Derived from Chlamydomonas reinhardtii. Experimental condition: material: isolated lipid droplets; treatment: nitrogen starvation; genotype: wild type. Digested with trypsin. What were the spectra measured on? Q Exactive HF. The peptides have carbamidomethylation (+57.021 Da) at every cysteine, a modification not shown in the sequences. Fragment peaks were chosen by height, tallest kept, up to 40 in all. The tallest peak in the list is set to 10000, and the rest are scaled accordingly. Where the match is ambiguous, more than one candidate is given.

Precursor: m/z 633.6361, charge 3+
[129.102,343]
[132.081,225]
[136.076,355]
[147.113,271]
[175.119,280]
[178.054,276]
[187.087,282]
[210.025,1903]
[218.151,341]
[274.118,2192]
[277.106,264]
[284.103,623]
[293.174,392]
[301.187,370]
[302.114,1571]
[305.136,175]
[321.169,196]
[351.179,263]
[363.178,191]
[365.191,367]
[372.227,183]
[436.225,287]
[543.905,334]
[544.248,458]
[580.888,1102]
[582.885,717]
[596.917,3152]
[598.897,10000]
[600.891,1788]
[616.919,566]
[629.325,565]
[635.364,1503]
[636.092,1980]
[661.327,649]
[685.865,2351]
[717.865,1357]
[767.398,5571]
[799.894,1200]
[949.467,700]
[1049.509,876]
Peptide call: DWYLQREEETLAM(ox)AK, probability 0.99
Mods: oxidation on M13 | Precursor error: -0.8 ppm | Backbone bonds with an ion: 6 of 14 | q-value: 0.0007 | Species: Chlamydomonas reinhardtii | Observed mass: 1897.886 Da
Identified fragments: y12-CH4SO^2+ (685.865), a2 (274.118), b2 (302.114), y12^2+ (717.865), y11^2+ (661.327), b2-H2O (284.103), y11-CH4SO^2+ (629.325), y3-CH4SO (301.187), imm(Y) (136.076), y1-H2O (129.102), y2 (218.151), y4 (436.225), y1 (147.113), y4-CH4SO (372.227)